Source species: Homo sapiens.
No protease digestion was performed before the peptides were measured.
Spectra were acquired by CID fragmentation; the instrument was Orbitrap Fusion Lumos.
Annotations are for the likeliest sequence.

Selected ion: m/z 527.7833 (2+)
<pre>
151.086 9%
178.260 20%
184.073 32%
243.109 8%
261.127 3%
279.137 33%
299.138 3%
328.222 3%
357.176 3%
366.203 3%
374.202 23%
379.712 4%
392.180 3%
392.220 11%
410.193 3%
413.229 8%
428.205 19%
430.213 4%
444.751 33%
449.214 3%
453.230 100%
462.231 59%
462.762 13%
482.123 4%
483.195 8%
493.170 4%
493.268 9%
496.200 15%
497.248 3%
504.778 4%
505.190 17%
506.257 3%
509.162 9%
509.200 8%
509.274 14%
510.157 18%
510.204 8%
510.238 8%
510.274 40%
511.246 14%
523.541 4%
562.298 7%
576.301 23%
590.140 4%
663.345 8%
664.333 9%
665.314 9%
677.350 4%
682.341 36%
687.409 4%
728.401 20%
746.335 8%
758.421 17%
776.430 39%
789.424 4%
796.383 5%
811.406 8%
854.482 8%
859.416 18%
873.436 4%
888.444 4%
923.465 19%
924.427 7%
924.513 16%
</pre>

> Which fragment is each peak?
261.127: y2-H2O, 279.137: y2, 328.222: y3-CH4SO, 379.712: b7-H2O++, 392.220: y3, 449.214: b4, 453.230: b8-H2O++, 462.231: b8++, 493.268: y4, 562.298: b5, 663.345: b6, 687.409: y6-H2O, 758.421: b7-H2O, 776.430: b7, 923.465: b8

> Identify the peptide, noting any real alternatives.
HPDVLTIM[Oxidation]L, almost certain, 99%

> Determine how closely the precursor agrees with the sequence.
Taking 527.7837 as the calculated m/z, the error equals -0.8 ppm.

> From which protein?
Mitochondrial disaggregase (CLPB, Q9H078), residues 460 to 468.

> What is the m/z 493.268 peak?
You are looking at y4 at m/z 493.268, which corresponds to the last 4 residues (TIML), charge 1+.